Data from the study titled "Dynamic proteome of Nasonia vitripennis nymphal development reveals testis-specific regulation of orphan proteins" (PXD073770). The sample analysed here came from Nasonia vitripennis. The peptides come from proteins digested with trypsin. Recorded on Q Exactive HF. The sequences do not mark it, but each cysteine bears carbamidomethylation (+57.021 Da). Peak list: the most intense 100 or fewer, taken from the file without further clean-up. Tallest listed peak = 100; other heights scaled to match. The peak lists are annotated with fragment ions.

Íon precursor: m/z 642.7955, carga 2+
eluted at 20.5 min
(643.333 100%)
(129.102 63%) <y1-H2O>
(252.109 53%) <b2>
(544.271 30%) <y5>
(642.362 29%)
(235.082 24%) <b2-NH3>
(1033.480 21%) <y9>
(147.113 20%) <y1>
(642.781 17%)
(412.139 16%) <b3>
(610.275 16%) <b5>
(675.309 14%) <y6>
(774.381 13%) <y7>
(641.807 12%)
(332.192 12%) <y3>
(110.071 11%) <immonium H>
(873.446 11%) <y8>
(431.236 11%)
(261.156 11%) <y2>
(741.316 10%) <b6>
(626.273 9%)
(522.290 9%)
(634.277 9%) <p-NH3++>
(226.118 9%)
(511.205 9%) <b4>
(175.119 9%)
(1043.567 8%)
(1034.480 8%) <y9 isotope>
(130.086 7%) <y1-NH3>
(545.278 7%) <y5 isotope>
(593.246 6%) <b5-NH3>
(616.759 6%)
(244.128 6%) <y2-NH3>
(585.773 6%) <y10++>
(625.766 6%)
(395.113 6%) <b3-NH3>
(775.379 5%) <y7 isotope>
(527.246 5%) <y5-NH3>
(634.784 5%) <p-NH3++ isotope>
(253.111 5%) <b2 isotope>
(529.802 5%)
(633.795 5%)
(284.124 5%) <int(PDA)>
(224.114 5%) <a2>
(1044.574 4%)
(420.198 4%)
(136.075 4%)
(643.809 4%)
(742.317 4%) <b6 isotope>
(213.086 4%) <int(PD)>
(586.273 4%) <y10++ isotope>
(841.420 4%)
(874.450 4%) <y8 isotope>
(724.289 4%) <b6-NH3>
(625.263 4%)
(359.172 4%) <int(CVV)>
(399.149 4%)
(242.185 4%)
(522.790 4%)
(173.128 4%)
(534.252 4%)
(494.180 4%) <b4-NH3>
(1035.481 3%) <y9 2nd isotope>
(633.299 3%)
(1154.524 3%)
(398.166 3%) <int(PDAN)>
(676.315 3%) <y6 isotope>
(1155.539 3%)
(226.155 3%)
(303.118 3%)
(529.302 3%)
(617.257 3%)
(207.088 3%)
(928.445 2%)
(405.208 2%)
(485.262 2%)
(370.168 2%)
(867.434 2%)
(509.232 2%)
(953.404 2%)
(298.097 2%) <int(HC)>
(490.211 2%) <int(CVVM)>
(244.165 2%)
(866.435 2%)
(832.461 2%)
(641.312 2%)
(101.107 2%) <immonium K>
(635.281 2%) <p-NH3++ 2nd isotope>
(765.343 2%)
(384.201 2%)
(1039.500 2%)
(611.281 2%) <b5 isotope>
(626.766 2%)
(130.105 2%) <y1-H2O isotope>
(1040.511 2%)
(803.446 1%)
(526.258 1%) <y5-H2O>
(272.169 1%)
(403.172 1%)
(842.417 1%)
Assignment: NHCVVMPDANK (0.99)
PTMs: only the fixed ones
Molecular formula: C52H85N17O17S2
Theoretical neutral mass: 1283.5751 Da
Precursor error: +1.1 ppm
Explained intensity: 58%
Cleavages seen: 9 of 10
Measured neutral mass: 1283.576 Da
Order not shown by the fragments: P7-D8
Probable second peptide in the scan: KDGSDYVINGSK [z=2] - y4 = 405.208, b7 = 765.343, y10 = 1039.500, y11 = 1154.524